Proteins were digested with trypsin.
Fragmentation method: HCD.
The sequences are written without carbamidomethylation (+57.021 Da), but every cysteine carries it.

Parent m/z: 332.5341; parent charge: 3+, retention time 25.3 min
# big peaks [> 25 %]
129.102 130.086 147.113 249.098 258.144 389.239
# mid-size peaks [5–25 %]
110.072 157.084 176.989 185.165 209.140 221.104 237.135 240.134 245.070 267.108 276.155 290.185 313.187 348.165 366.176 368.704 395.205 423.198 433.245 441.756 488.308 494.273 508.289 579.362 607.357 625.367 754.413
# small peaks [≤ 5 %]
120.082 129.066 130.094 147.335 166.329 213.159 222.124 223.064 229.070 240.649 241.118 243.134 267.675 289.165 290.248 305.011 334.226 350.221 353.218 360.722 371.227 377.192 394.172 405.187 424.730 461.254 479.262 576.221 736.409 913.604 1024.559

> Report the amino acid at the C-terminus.
Lysine (K)

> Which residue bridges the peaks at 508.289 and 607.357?
The spacing comes out at 99.068. That corresponds to valine (V), residue mass 99.068.

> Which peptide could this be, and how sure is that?
#1 LKEHVIEK | 99%

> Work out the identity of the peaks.
110.072 is immonium H; 129.102 is y1-H2O; 130.086 is y1-NH3; 147.113 is y1; 185.165 is int VI-CO; 209.140 is int HV-CO; 213.159 is int VI; 237.135 is int HV; 243.134 is int IE; 249.098 is int EH-H2O; 258.144 is y2-H2O; 267.108 is int EH; 276.155 is y2; 313.187 is y5²⁺; 348.165 is int EHV-H2O; 350.221 is int HVI; 353.218 is b3-H2O; 360.722 is b6²⁺; 366.176 is int EHV; 368.704 is y6-H2O²⁺; 371.227 is b3; 377.192 is int KEH-H2O; 389.239 is y3; 395.205 is int KEH; 433.245 is y7-NH3²⁺; 441.756 is y7²⁺; 479.262 is int EHVI; 488.308 is y4; 494.273 is int KEHV; 508.289 is b4; 579.362 is a5; 607.357 is b5; 625.367 is y5; 754.413 is y6

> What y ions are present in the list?
y1, y2, y3, y4, y5, y6 and y7.

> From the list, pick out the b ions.
b3, b4, b5 and b6.